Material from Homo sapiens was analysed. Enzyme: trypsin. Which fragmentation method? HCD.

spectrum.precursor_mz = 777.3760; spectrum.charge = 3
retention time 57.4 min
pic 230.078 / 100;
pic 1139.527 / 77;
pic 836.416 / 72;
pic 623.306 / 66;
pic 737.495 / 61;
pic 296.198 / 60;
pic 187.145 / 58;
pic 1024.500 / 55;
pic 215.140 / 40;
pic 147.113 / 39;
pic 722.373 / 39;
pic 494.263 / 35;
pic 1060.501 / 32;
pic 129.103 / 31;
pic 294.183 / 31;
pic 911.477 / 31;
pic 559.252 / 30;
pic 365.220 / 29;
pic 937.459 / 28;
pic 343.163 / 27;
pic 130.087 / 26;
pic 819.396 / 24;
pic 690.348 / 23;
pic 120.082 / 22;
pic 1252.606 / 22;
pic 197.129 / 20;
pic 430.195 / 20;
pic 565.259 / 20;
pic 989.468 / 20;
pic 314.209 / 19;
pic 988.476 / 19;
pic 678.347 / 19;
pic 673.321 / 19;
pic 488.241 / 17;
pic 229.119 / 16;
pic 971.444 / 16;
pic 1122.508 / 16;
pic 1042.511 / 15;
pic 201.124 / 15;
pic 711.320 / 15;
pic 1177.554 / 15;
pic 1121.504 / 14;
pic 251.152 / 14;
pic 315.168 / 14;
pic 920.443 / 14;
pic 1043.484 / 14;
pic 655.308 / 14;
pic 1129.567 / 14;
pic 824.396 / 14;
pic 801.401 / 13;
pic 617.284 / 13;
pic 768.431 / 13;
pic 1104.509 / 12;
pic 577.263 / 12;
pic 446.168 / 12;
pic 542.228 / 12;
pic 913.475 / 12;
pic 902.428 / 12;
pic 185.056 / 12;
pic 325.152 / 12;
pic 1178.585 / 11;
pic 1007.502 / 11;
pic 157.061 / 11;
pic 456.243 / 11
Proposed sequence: N[+0.9840]NLSFIETSALDSTNVEEAFK [fair, 70%]; or NN[+0.9840]LSFIETSALDSTNVEEAFK [speculative, 30%]
Taxon: Homo sapiens
Precursor neutral mass: 2329.106 Da
Fragment annotation (best match): immonium F 120.08 | y1-H2O 129.10 | y1-NH3 130.09 | y1 147.11 | LS internal 201.12 | LD internal 229.12 | b2 230.08 | y2 294.18 | a3 315.17 | b3-H2O 325.15 | b3 343.16 | y3 365.22 | b4 430.20 | y4 494.26 | b5-H2O 559.25 | b5 577.26 | y5 623.31 | b6-NH3 673.32 | b6 690.35 | y6 722.37 | b7 819.40 | y7 836.42 | b8-H2O 902.43 | b8 920.44 | y8 937.46 | b9-H2O 989.47 | y9 1024.50 | y19-NH3++ 1042.51 | b10-H2O 1060.50 | y10-NH3 1122.51 | y10 1139.53 | y11 1252.61